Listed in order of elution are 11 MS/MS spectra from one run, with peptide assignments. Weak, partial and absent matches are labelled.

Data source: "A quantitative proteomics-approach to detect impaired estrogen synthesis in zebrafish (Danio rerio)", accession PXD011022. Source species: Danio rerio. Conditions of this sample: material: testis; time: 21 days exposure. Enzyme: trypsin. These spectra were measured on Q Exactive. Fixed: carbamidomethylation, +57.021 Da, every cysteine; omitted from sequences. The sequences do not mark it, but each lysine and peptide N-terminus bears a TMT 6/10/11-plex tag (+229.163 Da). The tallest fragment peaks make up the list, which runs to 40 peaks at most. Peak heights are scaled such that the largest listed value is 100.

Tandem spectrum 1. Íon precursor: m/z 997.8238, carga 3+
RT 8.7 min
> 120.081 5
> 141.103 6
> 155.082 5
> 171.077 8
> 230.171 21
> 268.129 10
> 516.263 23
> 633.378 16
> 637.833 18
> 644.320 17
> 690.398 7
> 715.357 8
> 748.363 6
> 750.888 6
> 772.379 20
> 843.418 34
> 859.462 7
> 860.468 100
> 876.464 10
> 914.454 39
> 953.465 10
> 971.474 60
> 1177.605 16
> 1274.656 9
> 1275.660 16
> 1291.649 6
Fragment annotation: none made
Best candidate: none found

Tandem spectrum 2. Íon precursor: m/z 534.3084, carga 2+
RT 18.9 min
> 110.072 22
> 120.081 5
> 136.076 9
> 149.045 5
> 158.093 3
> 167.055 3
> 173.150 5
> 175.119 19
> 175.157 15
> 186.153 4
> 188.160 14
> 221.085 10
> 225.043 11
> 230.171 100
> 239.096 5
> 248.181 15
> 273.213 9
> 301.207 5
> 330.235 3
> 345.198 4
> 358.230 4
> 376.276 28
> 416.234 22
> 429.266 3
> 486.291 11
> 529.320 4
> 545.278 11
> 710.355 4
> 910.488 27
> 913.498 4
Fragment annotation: none made
Best candidate: unidentified

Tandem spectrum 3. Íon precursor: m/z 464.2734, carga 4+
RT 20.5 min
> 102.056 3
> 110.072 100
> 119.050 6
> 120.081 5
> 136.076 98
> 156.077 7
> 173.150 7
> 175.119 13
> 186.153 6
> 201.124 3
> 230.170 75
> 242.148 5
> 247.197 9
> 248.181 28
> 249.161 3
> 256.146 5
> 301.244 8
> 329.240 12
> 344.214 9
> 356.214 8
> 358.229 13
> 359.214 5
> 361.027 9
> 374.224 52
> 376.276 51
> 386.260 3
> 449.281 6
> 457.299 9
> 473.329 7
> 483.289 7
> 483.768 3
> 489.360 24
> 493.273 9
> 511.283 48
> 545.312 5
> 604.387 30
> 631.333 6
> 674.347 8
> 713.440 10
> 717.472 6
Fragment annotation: none made
Best candidate: no reliable match

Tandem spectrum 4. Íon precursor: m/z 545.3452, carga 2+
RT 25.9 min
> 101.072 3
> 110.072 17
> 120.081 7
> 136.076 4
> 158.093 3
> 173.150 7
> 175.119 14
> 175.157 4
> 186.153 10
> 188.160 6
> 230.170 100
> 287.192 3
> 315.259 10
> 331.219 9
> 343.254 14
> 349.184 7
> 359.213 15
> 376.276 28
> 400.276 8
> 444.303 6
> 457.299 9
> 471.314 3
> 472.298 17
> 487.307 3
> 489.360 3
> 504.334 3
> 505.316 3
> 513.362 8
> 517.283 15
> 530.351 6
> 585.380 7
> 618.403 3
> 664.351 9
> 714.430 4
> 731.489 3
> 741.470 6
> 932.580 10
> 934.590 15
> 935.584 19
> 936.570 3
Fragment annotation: none made
Best candidate: no reliable match

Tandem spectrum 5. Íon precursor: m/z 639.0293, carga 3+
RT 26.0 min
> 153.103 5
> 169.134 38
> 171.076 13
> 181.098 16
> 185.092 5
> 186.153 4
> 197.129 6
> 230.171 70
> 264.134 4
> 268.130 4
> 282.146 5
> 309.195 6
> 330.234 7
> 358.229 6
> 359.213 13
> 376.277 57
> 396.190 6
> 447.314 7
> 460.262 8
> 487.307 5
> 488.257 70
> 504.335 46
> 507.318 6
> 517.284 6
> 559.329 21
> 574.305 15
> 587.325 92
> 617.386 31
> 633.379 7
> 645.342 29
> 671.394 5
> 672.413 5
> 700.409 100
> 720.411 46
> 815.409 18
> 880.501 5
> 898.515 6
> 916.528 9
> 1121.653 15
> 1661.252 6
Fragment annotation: none made
Best candidate: no reliable match

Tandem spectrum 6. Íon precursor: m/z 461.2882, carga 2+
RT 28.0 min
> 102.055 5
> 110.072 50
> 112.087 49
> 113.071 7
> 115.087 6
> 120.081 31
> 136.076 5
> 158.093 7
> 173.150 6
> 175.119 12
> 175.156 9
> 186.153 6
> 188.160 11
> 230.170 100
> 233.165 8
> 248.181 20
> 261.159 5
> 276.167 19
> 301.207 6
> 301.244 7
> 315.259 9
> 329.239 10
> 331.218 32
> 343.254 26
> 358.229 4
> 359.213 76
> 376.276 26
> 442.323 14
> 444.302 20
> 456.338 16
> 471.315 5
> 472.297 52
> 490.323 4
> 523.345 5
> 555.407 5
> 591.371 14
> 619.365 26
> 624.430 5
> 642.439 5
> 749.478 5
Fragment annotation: none made
Best candidate: no confident match

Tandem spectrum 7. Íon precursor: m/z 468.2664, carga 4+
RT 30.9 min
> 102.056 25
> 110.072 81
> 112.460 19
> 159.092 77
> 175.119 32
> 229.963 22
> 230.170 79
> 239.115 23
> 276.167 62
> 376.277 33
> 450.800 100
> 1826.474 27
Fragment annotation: 175.119 (y1) | 276.167 (y2) | 450.800 (b4++) | 239.115 (int HT) | 102.056 (imm. E) | 110.072 (imm. H) | 159.092 (imm. W) | 230.170 (whole tag)
Best candidate: AKLELEEWHTR (0.70)

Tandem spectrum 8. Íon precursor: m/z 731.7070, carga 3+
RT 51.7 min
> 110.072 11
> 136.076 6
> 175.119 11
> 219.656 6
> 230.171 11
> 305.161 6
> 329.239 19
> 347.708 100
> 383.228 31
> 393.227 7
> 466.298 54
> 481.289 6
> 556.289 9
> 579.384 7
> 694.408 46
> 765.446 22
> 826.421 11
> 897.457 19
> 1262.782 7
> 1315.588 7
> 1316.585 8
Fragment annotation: none made
Best candidate: unidentified

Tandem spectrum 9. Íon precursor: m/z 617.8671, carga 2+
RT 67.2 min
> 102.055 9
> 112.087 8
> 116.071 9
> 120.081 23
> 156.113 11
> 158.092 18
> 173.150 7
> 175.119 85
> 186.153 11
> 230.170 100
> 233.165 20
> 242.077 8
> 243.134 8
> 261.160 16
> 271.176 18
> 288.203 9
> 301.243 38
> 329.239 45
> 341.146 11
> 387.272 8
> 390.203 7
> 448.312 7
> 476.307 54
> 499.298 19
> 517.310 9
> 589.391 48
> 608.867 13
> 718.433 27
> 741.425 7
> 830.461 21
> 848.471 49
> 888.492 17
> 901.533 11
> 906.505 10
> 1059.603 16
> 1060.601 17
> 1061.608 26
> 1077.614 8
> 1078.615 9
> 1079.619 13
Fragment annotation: 175.119 (y1) | 906.505 (y8) | 329.239 (b1) | 158.092 (y1-NH3) | 888.492 (y8-H2O) | 301.243 (a1) | 608.867 (precursor-H2O++) | 102.055 (imm. E) | 112.087 (imm. R-NH3) | 120.081 (imm. F) | 230.170 (whole tag)
Best candidate: VATELLGFR (0.30); else VYVQDILR (0.10)
More than one sequence is compatible with the scan.

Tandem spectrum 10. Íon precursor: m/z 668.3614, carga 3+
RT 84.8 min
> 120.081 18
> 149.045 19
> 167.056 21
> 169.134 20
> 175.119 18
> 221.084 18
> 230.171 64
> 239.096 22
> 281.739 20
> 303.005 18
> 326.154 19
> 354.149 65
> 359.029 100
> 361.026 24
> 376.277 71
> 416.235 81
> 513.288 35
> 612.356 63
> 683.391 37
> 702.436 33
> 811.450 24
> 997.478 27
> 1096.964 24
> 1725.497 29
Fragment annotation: none made
Best candidate: none found

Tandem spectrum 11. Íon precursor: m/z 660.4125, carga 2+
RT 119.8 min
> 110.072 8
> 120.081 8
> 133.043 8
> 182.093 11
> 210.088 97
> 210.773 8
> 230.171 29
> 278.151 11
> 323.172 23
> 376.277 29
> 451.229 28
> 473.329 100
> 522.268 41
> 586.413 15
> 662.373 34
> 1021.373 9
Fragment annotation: 376.277 (y1) | 473.329 (y2) | 586.413 (y3) | 110.072 (imm. H) | 230.171 (whole tag)
Best candidate: NGVPHLPK (0.65)